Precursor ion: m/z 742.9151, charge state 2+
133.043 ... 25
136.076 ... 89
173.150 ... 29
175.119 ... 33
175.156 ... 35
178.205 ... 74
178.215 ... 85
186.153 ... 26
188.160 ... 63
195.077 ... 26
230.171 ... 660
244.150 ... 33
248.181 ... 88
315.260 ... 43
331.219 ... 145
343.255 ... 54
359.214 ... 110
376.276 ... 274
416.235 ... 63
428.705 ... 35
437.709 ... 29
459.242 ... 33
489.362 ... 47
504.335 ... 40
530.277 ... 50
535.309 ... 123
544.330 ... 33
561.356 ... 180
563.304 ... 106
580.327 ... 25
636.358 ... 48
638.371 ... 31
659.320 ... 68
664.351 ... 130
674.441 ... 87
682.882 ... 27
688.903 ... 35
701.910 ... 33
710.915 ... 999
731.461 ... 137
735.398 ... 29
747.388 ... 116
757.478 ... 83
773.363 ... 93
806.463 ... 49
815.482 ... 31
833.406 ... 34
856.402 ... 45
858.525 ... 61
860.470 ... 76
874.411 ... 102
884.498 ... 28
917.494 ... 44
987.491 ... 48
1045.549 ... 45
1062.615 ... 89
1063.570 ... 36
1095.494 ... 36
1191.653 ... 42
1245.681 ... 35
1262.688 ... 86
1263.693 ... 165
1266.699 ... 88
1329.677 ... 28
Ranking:
  [TMT6plex]-EGFTM[Oxidation]IGQK[TMT6plex] | 0.99
Modifications: a TMT 6/10/11-plex tag on the N-terminus, oxidation on M5 and a TMT 6/10/11-plex tag on K9
Chemical formula: C60[13C]8H111N13[15N]2O19S
Precursor error: +3.1 ppm
Matched intensity: 59%
Cleavages seen: 8 of 8
Taxon: Felis catus
Labelled peaks:
  230.171 whole tag
  331.219 a(1)
  359.214 b(1)
  376.276 y(1)
  416.235 b(2)
  504.335 y(2)
  544.330 y(3)-NH3
  561.356 y(3)
  563.304 b(3)
  636.358 a(4)
  664.351 b(4)
  674.441 y(4)
  710.915 precursor-CH4SO(2+)
  747.388 b(5)-CH4SO
  757.478 y(5)-CH4SO
  858.525 y(6)-CH4SO
  860.470 b(6)-CH4SO
  917.494 b(7)-CH4SO
  1045.549 b(8)-CH4SO
  1062.615 y(8)-CH4SO

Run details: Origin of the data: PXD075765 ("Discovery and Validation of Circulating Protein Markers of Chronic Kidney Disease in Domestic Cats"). Taxonomy: Felis catus. The sample was digested using trypsin. Spectra were acquired on Orbitrap Fusion Lumos.